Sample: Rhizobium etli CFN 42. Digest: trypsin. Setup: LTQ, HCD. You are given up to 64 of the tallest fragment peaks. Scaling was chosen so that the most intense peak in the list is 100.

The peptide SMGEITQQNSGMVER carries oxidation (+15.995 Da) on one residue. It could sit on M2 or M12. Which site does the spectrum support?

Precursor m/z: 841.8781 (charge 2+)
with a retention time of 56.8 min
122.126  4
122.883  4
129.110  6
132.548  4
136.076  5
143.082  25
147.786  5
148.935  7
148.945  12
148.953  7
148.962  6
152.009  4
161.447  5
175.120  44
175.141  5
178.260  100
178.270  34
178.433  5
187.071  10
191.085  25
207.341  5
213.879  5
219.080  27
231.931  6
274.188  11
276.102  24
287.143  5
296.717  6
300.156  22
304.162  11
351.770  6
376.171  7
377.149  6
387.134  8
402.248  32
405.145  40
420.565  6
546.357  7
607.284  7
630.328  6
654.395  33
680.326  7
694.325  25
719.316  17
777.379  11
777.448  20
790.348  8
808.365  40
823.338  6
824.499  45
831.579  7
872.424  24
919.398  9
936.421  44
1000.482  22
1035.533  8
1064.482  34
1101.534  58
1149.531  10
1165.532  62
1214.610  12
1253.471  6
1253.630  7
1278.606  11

The signal assigned to b4 at 405.145, y8 at 936.421 and y10 at 1165.532 is compatible with M12 and not with M2. M12 bears the modification, and the peptide is SMGEITQQNSGM[Oxidation]VER.

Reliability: near certain
Labelled peaks: y1 (175.120), a2 (191.085), b2 (219.080), b3 (276.102), internal GEI (300.156), y2 (304.162), a4 (377.149), b4-H2O (387.134), b4 (405.145), y5 (607.284), y6 (694.325), y7-H2O (790.348), y7 (808.365), y8-CH4SO (872.424), y8-NH3 (919.398), y8 (936.421), y9-CH4SO (1000.482), y9 (1064.482), y10-CH4SO (1101.534), y10 (1165.532), y11-CH4SO (1214.610), y11 (1278.606)